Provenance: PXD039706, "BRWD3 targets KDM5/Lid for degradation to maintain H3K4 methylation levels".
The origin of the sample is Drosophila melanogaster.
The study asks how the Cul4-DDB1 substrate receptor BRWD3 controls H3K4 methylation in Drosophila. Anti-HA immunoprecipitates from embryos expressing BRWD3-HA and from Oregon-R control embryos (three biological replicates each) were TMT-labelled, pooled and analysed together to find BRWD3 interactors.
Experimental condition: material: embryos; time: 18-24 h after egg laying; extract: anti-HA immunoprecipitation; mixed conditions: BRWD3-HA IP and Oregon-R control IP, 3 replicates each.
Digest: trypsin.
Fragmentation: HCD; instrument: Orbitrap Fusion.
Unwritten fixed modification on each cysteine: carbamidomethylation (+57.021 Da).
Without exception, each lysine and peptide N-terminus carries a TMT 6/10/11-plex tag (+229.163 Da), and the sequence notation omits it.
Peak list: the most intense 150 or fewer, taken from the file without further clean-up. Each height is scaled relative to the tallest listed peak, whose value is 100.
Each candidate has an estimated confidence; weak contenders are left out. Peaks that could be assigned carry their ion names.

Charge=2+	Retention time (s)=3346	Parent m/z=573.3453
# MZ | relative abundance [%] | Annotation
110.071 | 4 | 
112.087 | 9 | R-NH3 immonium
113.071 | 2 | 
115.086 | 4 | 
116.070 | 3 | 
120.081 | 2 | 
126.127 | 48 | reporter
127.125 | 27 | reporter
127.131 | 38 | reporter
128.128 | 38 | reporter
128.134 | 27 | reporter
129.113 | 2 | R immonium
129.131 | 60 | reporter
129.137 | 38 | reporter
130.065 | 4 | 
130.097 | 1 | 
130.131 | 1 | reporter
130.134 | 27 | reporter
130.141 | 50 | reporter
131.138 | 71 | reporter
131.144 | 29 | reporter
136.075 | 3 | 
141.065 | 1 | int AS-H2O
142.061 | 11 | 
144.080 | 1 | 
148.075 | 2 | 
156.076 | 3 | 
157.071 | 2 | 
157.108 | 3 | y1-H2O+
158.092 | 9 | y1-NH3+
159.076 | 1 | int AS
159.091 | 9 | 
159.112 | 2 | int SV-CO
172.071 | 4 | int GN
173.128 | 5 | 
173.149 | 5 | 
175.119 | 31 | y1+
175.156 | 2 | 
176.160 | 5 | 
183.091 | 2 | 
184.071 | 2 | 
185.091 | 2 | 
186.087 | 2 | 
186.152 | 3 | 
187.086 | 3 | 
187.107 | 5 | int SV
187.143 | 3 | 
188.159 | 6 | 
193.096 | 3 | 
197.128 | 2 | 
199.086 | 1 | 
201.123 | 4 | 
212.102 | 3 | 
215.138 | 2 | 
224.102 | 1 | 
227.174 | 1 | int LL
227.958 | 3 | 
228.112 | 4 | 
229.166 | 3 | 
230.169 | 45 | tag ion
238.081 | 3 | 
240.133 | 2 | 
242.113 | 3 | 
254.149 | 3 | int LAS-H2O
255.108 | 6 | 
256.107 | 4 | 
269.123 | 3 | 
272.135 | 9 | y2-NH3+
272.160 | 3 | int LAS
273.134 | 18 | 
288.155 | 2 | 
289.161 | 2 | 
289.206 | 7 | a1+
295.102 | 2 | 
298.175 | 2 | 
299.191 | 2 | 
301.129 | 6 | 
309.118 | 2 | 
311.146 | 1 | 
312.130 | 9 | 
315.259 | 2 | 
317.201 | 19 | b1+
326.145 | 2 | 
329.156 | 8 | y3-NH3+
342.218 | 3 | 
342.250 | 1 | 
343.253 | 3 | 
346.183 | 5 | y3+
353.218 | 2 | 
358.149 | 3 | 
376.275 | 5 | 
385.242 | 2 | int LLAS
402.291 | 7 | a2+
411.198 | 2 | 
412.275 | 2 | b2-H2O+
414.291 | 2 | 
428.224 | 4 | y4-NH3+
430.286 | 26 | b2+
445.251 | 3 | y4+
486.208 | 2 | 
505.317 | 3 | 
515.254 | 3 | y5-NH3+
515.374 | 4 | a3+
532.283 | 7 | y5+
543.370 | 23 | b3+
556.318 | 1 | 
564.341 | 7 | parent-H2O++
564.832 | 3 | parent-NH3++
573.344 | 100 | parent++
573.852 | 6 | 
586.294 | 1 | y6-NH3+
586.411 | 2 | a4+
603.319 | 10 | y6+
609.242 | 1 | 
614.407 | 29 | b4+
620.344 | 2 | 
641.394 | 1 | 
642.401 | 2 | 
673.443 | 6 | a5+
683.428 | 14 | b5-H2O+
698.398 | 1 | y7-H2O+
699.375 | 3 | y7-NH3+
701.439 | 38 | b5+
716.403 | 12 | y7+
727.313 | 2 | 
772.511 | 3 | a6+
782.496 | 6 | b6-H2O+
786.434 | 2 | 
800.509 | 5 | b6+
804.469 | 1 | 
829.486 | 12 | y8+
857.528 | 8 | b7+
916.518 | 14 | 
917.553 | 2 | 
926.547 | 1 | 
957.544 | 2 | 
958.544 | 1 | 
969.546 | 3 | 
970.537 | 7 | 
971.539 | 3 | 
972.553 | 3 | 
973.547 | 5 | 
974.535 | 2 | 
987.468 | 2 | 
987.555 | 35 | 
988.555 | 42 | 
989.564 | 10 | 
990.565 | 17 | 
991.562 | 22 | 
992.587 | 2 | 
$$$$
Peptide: SLLASVGNR
Confidence: high, 99%
Modified residues: only the fixed ones
Theoretical neutral mass: 1144.6767 Da
Precursor neutral mass: 1144.676 Da
Order not shown by the fragments: none